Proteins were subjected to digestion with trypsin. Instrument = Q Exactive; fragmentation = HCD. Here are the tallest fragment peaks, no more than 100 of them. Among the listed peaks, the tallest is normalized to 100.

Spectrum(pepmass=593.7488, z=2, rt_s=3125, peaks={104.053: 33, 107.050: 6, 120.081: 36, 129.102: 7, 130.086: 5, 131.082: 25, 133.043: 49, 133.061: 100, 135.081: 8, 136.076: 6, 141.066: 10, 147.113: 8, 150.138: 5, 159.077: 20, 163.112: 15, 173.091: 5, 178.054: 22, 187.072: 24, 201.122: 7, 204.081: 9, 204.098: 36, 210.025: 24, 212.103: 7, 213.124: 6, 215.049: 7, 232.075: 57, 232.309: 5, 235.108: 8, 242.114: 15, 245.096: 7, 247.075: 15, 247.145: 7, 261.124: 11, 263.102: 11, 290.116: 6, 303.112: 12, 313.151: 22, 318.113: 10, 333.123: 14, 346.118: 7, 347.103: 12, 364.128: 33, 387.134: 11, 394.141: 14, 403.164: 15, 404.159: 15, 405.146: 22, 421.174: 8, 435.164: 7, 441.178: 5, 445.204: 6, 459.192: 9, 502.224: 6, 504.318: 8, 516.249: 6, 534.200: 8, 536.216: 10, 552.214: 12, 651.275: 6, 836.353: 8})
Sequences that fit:
#1 SAMDFVTAC(cam)AN | almost certain, 99%
Modifications: carbamidomethylation on C9
Chemical formula: C48H75N13O18S2
Calculated mass: 1185.4794 Da
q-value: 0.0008
Fragment ions:
- y1, 133.061
- y2, 204.098
- y3, 364.128
- y4, 435.164
- y5, 536.216
- b2, 159.077
- b3, 290.116
- b4, 405.146
- b5, 552.214
- b6, 651.275
- y2-NH3, 187.072
- y3-H2O, 346.118
- y3-NH3, 347.103
- b2-H2O, 141.066
- b4-H2O, 387.134
- b5-H2O, 534.200
- a2, 131.082
- TA internal, 173.091
- VT internal, 201.122
- AC(cam)-CO internal, 204.081
- AC(cam) internal, 232.075
- DF-CO internal, 235.108
- MD internal, 247.075
- FV internal, 247.145
- DF internal, 263.102
- AC(cam)A internal, 303.112
- AMD internal, 318.113
- TAC(cam) internal, 333.123
- MDF internal, 394.141
- TAC(cam)A internal, 404.159
- imm M, 104.053
- imm F, 120.081
- imm C(cam), 133.043